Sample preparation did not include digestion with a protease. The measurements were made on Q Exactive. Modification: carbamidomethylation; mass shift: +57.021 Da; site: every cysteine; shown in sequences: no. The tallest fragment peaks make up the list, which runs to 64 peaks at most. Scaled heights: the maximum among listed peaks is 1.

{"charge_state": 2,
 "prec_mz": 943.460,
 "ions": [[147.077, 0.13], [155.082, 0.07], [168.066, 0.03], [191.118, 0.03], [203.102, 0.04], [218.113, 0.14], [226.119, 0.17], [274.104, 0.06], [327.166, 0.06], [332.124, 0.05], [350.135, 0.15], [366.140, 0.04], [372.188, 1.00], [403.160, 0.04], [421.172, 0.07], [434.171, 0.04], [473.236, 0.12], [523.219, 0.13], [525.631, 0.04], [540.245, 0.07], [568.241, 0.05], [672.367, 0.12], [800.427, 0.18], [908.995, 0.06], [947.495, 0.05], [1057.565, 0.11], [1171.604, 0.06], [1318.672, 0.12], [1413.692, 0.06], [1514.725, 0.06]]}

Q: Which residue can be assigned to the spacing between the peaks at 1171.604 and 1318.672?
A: The residue mass of phenylalanine (F) is 147.068, which matches the gap of 147.068.

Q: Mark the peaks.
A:
  147.077 y1 +Q
  218.113 y2 +A
  372.188 y4 +PG
  473.236 y5 +T
  672.367 y7 +KA
  800.427 y8 +Q
  1057.565 y11 +SAV
  1171.604 y12 +N
  1318.672 y13 +F
  350.135 b3 +FSD
  421.172 b4 +A
  568.241 b5 +F
  1413.692 b13
  1514.725 b14 +T
  332.124 b3-H2O
  403.160 b4-H2O
  540.245 a5
  155.082 int(PG)
  226.119 int(PGA)
  274.104 int(SDA)
  327.166 int(ATPG)

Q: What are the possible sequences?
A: FSDAFFNSAVQKATPGAQ (confident)

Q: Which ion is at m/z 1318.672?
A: That peak, m/z 1318.672, is y13: the last 13 residues (FNSAVQKATPGAQ), charge 1+.

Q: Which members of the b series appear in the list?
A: b3, b4, b5, b13 and b14.

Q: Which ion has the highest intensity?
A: The ion at m/z 372.188 is y4, corresponding to the last 4 residues (PGAQ), charge 1+.

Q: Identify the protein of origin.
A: Dolichyl-diphosphooligosaccharide--protein glycosyltransferase 48 kDa subunit (Ddost, O54734, Mus musculus), residues 249 to 266.